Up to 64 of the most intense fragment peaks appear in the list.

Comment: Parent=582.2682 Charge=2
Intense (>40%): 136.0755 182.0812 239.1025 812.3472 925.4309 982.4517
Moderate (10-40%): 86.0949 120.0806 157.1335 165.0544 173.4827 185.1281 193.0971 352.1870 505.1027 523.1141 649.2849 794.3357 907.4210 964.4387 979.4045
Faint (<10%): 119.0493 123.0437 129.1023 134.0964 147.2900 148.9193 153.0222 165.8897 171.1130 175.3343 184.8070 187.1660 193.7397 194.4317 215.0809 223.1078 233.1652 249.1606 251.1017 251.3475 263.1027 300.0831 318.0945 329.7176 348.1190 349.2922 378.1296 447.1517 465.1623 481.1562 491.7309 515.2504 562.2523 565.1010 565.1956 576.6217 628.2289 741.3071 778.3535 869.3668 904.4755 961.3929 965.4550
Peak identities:
mz,ion
86.0949,imm L/I
120.0806,imm F
136.0755,imm Y
157.1335,a2
171.1130,int LG
182.0812,y1
185.1281,b2
223.1078,int SY-CO
239.1025,y2
251.1017,int SY
263.1027,int FD
300.0831,int DDS-H2O
318.0945,int DDS
352.1870,y3
378.1296,int FDD
465.1623,int FDDS
481.1562,int DDSY
515.2504,y4
562.2523,b5
649.2849,b6
794.3357,b7-H2O
812.3472,b7
907.4210,b8-H2O
925.4309,b8
961.3929,y8-H2O
964.4387,b9-H2O
979.4045,y8
982.4517,b9
Best candidate: AIFDDSYLGY
Match confidence: confident
Modified residues: none | Molecular formula: C55H74N10O18 | Calculated monoisotopic mass: 1162.5183 Da | Precursor mass error: +3.1 ppm | Matched intensity: 74% | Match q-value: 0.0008 | From protein: Integrin alpha-V (ITGAV, P06756) | Protein positions: 245-254 | Taxon: Homo sapiens | Order taken from the database: A1-I2, F3-D5

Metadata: This one is from Homo sapiens. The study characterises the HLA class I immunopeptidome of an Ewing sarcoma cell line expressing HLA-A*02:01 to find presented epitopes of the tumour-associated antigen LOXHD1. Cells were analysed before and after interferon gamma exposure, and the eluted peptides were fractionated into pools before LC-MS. Sample conditions: run type: fraction series; strain: SK-N-MC expressing HLA-A*02:01; material: cells; health: Ewing sarcoma; treatment: untreated; extract: HLA class I peptides (bb7.2 immunoprecipitation); fraction: 7. These peptides were analyzed without prior protease digestion. The instrument used was Orbitrap Fusion.